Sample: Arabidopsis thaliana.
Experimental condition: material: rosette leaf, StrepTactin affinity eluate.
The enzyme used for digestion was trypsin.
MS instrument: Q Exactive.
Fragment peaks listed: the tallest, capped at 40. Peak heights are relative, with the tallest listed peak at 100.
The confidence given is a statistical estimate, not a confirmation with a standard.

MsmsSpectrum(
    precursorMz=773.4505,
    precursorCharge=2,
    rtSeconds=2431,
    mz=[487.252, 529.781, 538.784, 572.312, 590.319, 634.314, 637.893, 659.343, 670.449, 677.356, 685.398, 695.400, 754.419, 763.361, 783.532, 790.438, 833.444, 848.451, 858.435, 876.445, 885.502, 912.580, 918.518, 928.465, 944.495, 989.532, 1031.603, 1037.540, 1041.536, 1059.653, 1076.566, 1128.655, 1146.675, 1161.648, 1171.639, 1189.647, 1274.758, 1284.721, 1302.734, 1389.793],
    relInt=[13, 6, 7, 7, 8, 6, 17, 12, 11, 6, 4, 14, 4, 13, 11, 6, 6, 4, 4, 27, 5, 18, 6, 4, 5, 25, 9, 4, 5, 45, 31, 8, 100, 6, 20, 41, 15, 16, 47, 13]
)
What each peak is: 670.449 is y6, 783.532 is y7 +L, 912.580 is y8 +E, 1059.653 is y9 +F, 1146.675 is y10 +S, 1274.758 is y11 +K, 637.893 is y11 2+, 1389.793 is y12 +D, 695.400 is y12 2+, 487.252 is b5, 634.314 is b6 +F, 763.361 is b7 +E, 876.445 is b8 +L, 989.532 is b9 +L, 1076.566 is b10 +S, 538.784 is b10 2+, 1189.647 is b11 +L, 1302.734 is b12 +L, 1128.655 is y10-H2O, 858.435 is b8-H2O, 529.781 is b10-H2O 2+, 1171.639 is b11-H2O, 1284.721 is b12-H2O, 848.451 is a8, 1161.648 is a11
First choice: GVDKSFELLSLLPK (confidence 99%)
Modifications: none
Monoisotopic mass: 1544.8814 Da
Precursor mass error: +3.3 ppm
Matched intensity: 85%